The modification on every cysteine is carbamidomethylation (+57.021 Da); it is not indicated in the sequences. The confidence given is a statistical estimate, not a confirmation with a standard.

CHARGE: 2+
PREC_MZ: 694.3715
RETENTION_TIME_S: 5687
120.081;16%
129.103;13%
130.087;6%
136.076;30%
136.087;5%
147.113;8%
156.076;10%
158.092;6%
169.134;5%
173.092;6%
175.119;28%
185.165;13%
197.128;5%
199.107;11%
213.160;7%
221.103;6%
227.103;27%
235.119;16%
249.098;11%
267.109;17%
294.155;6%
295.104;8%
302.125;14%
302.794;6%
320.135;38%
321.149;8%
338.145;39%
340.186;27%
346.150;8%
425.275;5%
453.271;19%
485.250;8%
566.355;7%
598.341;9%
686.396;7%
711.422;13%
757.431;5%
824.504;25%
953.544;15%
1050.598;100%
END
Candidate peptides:
  AEHPEILLFYR: 99%
Calculated mass: 1386.7296 Da
Intensity explained: 77%
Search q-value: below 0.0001
Source protein: DNA mismatch repair protein MutS (mutS, B4F220)
Position in protein: 22-32
Assigned peaks:
mz,ion
120.081,immonium F
136.076,immonium Y
158.092,y1-NH3
173.092,a2
175.119,y1
199.107,internal PE-CO
227.103,internal PE
235.119,internal HP
249.098,internal EH-H2O
267.109,internal EH
320.135,b3-H2O
338.145,b3
340.186,internal PEI
453.271,internal PEIL
485.250,y3
566.355,internal PEILL
598.341,y4
711.422,y5
824.504,y6
953.544,y7
1050.598,y8

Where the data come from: Species in the dataset: Candida albicans and Proteus mirabilis HI4320. The sample: strain: HI4320; medium: KBM cell culture medium; treatment: none (unconditioned medium); time: 5 h. Proteolytic enzyme: trypsin. MS used: Q Exactive HF.